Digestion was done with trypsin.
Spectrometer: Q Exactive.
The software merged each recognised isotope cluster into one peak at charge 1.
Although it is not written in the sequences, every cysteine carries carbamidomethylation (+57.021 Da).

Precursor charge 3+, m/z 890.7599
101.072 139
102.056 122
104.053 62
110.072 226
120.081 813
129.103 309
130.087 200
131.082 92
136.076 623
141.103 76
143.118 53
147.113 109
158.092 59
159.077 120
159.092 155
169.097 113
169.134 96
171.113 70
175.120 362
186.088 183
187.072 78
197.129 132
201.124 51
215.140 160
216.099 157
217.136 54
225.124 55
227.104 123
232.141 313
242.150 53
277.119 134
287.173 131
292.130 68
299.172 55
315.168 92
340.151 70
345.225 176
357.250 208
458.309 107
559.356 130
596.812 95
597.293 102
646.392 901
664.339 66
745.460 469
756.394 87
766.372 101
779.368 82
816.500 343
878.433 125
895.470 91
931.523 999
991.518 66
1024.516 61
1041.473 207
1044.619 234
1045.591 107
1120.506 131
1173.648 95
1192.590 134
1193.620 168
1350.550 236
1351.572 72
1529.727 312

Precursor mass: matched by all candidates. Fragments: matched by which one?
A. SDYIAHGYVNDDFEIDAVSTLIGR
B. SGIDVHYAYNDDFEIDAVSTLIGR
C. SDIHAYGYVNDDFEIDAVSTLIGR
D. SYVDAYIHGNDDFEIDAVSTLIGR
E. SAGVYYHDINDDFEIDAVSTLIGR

Answer: E, SAGVYYHDINDDFEIDAVSTLIGR. Matched b and y ion counts: 13 for A, 13 for B, 13 for C, 13 for D and 16 for E.

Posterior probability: 0.99
Assigned peaks:
  931.523 y9
  646.392 y6
  120.081 immonium F
  136.076 immonium Y
  745.460 y7
  175.120 y1
  816.500 y8
  232.141 y2
  1350.550 b12
  1044.619 y10
  110.072 immonium H
  345.225 y3
  215.140 int. TL
  216.099 b3
  277.119 int. FE
  197.129 int. TL-H2O
  287.173 a4
  1120.506 b10
  559.356 y5
  102.056 immonium E
  159.077 b2
  458.309 y4
  1173.648 y11
  315.168 b4
  131.082 a2
  187.072 int. DA
  171.113 int. AV
  158.092 y1-NH3
  143.118 int. AV-CO